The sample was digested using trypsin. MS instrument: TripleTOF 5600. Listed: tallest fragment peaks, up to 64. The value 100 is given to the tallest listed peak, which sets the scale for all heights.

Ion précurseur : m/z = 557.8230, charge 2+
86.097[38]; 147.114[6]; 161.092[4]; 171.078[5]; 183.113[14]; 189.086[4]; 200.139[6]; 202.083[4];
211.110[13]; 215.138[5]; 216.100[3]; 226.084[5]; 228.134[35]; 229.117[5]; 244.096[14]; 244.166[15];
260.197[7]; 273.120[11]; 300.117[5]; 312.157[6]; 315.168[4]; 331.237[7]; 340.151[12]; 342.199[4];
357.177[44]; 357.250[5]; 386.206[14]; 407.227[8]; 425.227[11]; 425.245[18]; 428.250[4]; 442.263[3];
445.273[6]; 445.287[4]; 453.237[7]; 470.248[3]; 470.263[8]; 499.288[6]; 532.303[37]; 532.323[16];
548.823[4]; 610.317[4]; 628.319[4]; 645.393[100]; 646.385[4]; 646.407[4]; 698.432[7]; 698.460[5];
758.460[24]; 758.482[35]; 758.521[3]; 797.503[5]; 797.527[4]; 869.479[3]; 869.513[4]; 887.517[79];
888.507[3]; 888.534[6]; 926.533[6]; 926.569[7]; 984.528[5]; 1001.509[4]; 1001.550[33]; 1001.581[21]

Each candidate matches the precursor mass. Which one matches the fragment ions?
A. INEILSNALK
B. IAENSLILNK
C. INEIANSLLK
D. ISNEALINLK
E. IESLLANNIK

A, sequence INEILSNALK. Tally of matched b and y ions: 12 for A, 3 for B, 9 for C, 5 for D and 3 for E.

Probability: 0.99
Marked peaks:
  86.097 imm. L/I
  147.114 y1
  200.139 a2
  202.083 internal SN
  211.110 b2-NH3
  228.134 b2
  260.197 y2
  273.120 internal SNA
  315.168 internal LSN
  331.237 y3
  340.151 b3-NH3
  357.177 b3
  386.206 internal LSNA
  428.250 y4-NH3
  442.263 a4
  445.273 y4
  453.237 b4-NH3
  470.263 b4
  532.303 y5
  548.823 prec-H2O 2+
  645.393 y6
  758.482 y7
  869.513 y8-H2O
  887.517 y8
  984.528 y9-NH3
  1001.550 y9